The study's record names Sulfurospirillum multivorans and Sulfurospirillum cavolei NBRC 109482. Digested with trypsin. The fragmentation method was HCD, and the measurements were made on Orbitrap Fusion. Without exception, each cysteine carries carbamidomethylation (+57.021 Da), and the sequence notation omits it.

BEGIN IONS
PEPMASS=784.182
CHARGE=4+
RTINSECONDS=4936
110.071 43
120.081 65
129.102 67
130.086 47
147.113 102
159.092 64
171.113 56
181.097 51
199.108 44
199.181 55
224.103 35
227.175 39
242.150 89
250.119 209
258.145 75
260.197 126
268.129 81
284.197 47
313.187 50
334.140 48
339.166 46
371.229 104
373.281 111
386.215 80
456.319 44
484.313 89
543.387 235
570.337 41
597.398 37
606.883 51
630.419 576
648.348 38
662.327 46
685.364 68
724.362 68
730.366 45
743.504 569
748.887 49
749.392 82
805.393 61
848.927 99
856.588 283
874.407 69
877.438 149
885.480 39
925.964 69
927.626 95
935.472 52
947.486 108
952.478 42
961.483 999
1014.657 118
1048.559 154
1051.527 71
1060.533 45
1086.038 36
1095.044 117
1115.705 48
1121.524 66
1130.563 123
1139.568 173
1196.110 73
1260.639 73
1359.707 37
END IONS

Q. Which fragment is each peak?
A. 961.483: b19++, 630.419: y6+, 743.504: y7+, 856.588: y8+, 543.387: y5+, 1139.568: b23++, 1048.559: b10+, 877.438: b17++, 260.197: y2+, 1130.563: b23-H2O++, 1014.657: y10+, 1095.044: b22-H2O++, 373.281: y3+, 371.229: int. LLSG, 147.113: y1+, 848.927: b16++, 927.626: y9+, 242.150: b3+, 749.392: b8+, 258.145: int. LSG, 1196.110: b24++, 1260.639: b12+, 1051.527: b21-H2O++, 925.964: b18++, 129.102: y1-H2O+, 159.092: W immonium, 171.113: int. GL, 199.181: int. LL-CO, 935.472: b9+, 606.883: y12++, 181.097: int. PT-H2O, 313.187: b4+, 748.887: b14++, 1115.705: y11+, 284.197: int. GIL, 130.086: y1-NH3+, 1060.533: b21++, 199.108: int. PT, 110.071: H immonium, 952.478: b19-H2O++, 227.175: int. LL, 648.348: b7+, 1359.707: b13+

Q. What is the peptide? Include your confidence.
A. AGLAPTHTWLPDVHAEGPAPTSALLSGILLK
Certainty: 99%